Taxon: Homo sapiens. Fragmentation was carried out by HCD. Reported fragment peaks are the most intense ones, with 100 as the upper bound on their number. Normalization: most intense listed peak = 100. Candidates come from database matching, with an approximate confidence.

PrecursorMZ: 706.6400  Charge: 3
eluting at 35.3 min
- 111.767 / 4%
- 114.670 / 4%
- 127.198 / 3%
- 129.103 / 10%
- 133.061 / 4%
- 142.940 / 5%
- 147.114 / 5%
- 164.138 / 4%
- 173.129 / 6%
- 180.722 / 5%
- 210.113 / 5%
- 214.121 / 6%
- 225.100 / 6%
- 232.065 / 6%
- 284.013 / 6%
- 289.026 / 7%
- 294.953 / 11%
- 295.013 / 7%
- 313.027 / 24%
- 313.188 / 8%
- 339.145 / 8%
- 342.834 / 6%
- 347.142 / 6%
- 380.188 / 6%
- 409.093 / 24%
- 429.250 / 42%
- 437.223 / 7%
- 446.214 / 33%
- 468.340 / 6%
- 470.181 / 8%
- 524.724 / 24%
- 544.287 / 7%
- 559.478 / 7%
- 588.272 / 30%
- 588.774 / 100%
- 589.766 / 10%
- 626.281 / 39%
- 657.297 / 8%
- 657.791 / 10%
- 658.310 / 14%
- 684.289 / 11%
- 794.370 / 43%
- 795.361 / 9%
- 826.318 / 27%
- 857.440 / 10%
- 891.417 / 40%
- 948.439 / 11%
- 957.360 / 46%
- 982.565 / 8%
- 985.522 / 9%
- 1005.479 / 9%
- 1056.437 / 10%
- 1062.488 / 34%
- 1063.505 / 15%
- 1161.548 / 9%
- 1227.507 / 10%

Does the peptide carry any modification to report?
The answer is no.

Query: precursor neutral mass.
2116.898 Da = 3 × (m/z − 1.00728).

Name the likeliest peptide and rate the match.
SHNMPSDGMVGGGPPAPHMQN (secure)

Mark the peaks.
[(133.061, "y1"), (214.121, "int VGG"), (225.100, "b2"), (339.145, "b3"), (446.214, "y8(2+)"), (470.181, "b4"), (626.281, "y5"), (794.370, "y7"), (795.361, "b17(2+)"), (826.318, "b8"), (891.417, "y8"), (948.439, "y9"), (957.360, "b9"), (1005.479, "y10"), (1056.437, "b10"), (1062.488, "y11"), (1161.548, "y12"), (1227.507, "b13")]

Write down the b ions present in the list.
b2, b3, b4, b8, b9, b10, b13 and b17.

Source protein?
Protein SSXT (SS18, Q15532), residues 101 to 121.

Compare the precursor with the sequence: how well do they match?
The computed m/z is 706.6365; the error is therefore +4.9 ppm.